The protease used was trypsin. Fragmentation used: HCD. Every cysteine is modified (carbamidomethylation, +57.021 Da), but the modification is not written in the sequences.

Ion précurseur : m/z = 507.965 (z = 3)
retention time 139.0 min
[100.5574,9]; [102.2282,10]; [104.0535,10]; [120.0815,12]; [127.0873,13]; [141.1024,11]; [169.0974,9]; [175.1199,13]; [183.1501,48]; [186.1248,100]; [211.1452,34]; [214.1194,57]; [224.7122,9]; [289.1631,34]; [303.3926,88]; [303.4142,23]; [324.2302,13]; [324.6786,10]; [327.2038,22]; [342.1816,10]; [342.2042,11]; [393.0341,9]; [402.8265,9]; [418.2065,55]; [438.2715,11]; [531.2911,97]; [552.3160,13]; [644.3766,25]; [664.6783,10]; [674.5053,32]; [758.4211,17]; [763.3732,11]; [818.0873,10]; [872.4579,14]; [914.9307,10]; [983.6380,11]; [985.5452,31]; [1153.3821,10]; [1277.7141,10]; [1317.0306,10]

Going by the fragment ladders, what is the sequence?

In neutral form, the 3+ precursor at m/z 507.965 has a mass of 1520.873 Da.

y series from the C-terminal end, starting value H2O + H+ (19.018):
y1 175.1199: +156.1021 = R
y2 289.1631: +114.0432 = N
y3 418.2065: +129.0434 = E
y4 531.2911: +113.0846 = L/I
y5 644.3766: +113.0855 = L/I
y6 758.4211: +114.0445 = N
y7 872.4579: +114.0368 = N
y8 985.5452: +113.0873 = L/I
What is left from the last y ion to MH+: 536.34 = unidentified residues

Take a proton (1.007) as the start and read the b series from the N-terminus:
b2 214.1194: +213.1121 = a gap that may be G + R, or N + V (this step gives no order)
b3 327.2038: +113.0844 = L/I

The complement of y 985.5452 lies 210.14 from b 327.2038: a gap that may be L/I + P (this step gives no order)

The steps fix [213.1121 Da]L[210.14 Da]LNNLLENR, where a mass stands for residues that they leave open. I and L are not distinguished.

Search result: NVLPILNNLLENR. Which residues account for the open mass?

NV accounts for the 213.1121 gap (calc. 213.111).
PI accounts for the 210.14 gap (calc. 210.137).
Calculated mass 1520.867 Da; observed 1520.873 Da.

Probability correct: 0.99
Ion assignments: y1 +R at 175.1199; y2 +N at 289.1631; y3 +E at 418.2065; y4 +L at 531.2911; y5 +L at 644.3766; y6 +N at 758.4211; y7 +N at 872.4579; y8 +L at 985.5452; b2 +NV at 214.1194; b3 +L at 327.2038; a2 at 186.1248; int(LP-28) at 183.1501; int(LP) at 211.1452; int(LPI) at 324.2302; int(LNN) at 342.1816; int(PILN) at 438.2715; int(PILNN) at 552.3160